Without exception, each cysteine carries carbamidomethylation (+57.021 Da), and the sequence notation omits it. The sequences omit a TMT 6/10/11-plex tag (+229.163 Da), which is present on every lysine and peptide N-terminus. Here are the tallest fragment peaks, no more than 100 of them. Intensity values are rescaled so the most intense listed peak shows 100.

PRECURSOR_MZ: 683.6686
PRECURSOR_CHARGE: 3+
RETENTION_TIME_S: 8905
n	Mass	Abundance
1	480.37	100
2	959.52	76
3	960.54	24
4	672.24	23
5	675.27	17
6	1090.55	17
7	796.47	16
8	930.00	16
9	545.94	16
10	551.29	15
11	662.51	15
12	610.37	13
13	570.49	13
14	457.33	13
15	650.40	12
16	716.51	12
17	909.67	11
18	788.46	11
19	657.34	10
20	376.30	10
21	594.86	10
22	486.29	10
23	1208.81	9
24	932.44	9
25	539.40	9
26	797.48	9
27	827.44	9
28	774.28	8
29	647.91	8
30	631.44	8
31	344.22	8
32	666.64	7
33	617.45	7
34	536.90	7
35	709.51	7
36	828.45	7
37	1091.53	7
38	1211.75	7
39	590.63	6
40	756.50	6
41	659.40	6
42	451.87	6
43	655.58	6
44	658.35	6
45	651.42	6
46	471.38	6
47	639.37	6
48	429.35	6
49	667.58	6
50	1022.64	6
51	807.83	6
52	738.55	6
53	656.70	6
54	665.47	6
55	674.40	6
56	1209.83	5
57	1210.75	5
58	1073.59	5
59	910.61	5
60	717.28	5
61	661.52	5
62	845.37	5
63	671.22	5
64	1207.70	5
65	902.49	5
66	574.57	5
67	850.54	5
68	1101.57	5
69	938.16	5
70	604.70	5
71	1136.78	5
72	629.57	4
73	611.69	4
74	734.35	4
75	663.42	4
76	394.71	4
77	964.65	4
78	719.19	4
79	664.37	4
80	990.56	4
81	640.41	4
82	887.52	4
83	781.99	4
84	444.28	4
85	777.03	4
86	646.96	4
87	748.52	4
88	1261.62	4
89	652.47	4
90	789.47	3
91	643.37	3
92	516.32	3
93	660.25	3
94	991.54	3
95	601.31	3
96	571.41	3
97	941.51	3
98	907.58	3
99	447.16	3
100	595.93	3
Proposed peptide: DENSINGMPNMTVELR
ID confidence: 0.99
PTMs: only the fixed ones
Chemical formula: C81[13C]4H142N23[15N]O30S2
Intensity explained: 31%
Bond coverage: 7 of 15
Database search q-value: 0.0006
What each peak is: 516.32 y4; 617.45 y5; 748.52 y6; 480.37 y8++; 1261.62 y11; 675.27 b4; 902.49 b6; 657.34 b4-H2O; 545.94 y9++ or b8++; 788.46 b5 or y14++; 959.52 y8 or b7; 1090.55 y9 or b8

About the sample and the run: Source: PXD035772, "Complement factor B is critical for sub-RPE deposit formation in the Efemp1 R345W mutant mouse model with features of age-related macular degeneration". The sample under study is from Mus musculus. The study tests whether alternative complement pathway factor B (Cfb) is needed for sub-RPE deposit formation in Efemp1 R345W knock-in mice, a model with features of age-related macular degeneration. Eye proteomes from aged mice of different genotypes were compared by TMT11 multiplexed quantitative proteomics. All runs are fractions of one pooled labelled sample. The protease here was trypsin. Fragmentation by CID; spectra measured on Orbitrap Fusion Lumos. The fragment scans are low resolution (about ±0.5 m/z).